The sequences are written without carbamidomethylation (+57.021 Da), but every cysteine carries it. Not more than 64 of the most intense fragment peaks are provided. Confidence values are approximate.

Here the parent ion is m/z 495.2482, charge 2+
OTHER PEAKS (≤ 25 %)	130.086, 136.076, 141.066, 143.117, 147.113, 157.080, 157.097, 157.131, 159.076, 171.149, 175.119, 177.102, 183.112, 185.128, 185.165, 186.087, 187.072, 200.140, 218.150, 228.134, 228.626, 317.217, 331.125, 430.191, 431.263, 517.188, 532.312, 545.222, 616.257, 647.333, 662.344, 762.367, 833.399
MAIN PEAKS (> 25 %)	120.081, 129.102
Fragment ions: y1 = 147.113; y2 = 218.150; y3 = 317.217; y4 = 431.263; y5 = 532.312; y6 = 647.333; y7 = 762.367; y8 = 833.399; b2 = 157.097; b3 = 228.134; y1-NH3 = 130.086; a2 = 129.102; a3 = 200.140; int AD-CO = 159.076; int AD = 187.072; int DTN = 331.125; int DTNV = 430.191
Match: GVADDTNVAK 99%
Backbone bonds with an ion: 8 of 9
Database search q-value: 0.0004

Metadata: The digesting enzyme was trypsin. The mass spectrometer used was Q Exactive HF, with HCD as the fragmentation method.